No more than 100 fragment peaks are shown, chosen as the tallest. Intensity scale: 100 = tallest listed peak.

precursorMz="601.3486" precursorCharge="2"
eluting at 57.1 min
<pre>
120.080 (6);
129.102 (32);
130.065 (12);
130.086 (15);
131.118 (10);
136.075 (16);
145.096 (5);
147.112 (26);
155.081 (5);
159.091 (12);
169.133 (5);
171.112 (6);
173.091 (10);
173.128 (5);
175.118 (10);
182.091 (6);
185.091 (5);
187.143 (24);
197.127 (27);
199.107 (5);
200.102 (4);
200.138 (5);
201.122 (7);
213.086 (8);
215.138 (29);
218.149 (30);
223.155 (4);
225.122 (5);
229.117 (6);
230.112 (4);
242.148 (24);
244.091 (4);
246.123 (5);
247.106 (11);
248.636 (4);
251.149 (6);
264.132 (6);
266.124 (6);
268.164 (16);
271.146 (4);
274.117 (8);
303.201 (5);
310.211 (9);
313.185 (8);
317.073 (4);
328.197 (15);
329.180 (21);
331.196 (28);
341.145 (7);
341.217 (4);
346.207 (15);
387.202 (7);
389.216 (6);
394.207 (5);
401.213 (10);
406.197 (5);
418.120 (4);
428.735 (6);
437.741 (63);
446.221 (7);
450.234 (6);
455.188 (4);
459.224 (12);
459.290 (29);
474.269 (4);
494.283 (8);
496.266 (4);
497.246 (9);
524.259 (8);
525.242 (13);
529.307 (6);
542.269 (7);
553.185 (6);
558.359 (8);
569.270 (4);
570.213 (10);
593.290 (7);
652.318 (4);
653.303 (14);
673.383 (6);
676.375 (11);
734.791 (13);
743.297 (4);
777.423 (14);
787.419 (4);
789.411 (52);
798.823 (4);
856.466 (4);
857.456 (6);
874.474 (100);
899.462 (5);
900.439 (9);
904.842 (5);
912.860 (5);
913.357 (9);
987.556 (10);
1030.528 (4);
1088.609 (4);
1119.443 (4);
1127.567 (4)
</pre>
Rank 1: ITIPTFKPER, probability 99%
Elemental formula: C56H92N14O15
Mass error: -3.3 ppm
Explained intensity: 33%
Backbone bonds with an ion: 8 of 9
Protein match: Titin (Ttn, A2ASS6)
Protein positions: 2065-2074
Observed mass: 1200.683 Da
Ion assignments:
175.118	y1
401.213	y3
529.307	y4
676.375	y5
777.423	y6
389.216	y6++
874.474	y7
437.741	y7++
987.556	y8
494.283	y8++
1088.609	y9
215.138	b2
673.383	b6
856.466	y7-H2O
857.456	y7-NH3
428.735	y7-H2O++
197.127	b2-H2O
310.211	b3-H2O
187.143	a2
474.269	int(PTFK)
120.080	immonium F
Likely also present: ATIQPVFDPSK, charge 2, m/z 601.82; its peaks: y1 147.112, b2 173.091, y3 331.196, y4 446.221, y5 593.290, y7 789.411

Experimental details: Sample organism: Mus musculus. Conditions of this sample: strain: C57BL/6J; material: quadriceps muscle; extract: multiplexed kinase inhibitor bead enrichment. Protease for the digest: trypsin. Instrument: Q Exactive HF, HCD.